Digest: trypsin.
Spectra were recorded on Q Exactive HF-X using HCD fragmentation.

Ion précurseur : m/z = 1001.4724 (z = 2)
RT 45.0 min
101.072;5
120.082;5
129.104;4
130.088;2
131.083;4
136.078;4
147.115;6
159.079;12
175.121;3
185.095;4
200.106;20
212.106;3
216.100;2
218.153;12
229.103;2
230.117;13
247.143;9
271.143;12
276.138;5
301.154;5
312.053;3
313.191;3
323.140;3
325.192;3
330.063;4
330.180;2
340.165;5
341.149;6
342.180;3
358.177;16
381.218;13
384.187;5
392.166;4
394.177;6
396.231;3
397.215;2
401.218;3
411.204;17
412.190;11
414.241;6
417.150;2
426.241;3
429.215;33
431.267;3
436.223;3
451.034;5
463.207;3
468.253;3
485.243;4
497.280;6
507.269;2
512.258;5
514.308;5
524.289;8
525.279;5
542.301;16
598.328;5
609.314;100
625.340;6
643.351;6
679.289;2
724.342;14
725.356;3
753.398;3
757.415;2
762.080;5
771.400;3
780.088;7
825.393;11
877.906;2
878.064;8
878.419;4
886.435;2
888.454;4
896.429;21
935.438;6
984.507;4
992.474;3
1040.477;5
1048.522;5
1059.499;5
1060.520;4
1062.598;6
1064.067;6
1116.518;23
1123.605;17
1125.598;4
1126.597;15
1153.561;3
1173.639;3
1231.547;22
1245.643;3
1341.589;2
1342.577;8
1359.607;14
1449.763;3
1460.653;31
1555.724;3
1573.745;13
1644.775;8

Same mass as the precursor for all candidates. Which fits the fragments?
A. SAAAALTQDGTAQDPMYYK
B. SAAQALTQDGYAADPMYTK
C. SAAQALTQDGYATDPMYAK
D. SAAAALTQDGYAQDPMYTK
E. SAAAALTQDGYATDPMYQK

The answer is SAAQALTQDGYATDPMYAK, option C.

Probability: 90%
Assigned peaks: y1 (147.115); y2 (218.153); y3 (381.218); y4 (512.258); y5 (609.314); y6 (724.342); y7 (825.393); y8 (896.429); y9 (1059.499); y10 (1116.518); y11 (1231.547); y12 (1359.607); y13 (1460.653); y14 (1573.745); y15 (1644.775); b2 (159.079); b3 (230.117); b4 (358.177); b5 (429.215); b6 (542.301); b7 (643.351); b9 (886.435); y1-H2O (129.104); y1-NH3 (130.088); y8-H2O (878.419); y12-H2O (1341.589); y12-NH3 (1342.577); y14-H2O (1555.724); b3-H2O (212.106); b4-H2O (340.165); b4-NH3 (341.149); b5-H2O (411.204); b5-NH3 (412.190); b6-H2O (524.289); b6-NH3 (525.279); b7-H2O (625.340); b8-H2O (753.398); a2 (131.083); a4 (330.180); a5 (401.218); a6 (514.308); parent-H2O^2 (992.474); internal-AQ (200.106); internal-PM (229.103); internal-AAQ (271.143); internal-QAL (313.191); internal-AAQA (342.180); internal-PMY (392.166); internal-QALT (414.241); internal-PMYA (463.207); imm Q (101.072); imm Y (136.078)